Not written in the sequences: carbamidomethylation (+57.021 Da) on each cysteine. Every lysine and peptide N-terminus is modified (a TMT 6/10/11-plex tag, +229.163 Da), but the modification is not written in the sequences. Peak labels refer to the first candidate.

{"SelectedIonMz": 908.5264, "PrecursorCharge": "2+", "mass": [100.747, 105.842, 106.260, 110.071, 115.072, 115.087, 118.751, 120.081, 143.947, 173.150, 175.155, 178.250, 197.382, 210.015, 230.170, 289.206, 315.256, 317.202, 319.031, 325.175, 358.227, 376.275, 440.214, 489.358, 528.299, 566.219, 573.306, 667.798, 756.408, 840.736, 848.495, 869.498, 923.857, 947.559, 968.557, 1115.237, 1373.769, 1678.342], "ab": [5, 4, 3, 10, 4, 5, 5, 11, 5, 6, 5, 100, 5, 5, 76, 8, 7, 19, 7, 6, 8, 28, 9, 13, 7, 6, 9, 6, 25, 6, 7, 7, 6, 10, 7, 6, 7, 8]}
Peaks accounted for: [(230.170, "whole tag"), (289.206, "a(1)"), (317.202, "b(1)"), (376.275, "y(1)"), (440.214, "PNLD internal"), (489.358, "y(2)"), (528.299, "b(3)"), (756.408, "b(5)"), (848.495, "y(5)"), (869.498, "b(6)"), (947.559, "y(6)"), (968.557, "b(7)")]
Best hit: SPNLDLVETEIK
Match confidence: near certain
Calculated monoisotopic mass: 1815.0395 Da; Backbone bonds with an ion: 7 of 11; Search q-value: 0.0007; Species: Homo sapiens; Neutral mass: 1815.038 Da; Order not fixed by the main ion series: P2-N3, L4-D5, E8-E10

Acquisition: Species of origin: Homo sapiens. Experimental condition: material: secretome (cell culture supernatant). Proteins were digested with trypsin. MS used: Q Exactive.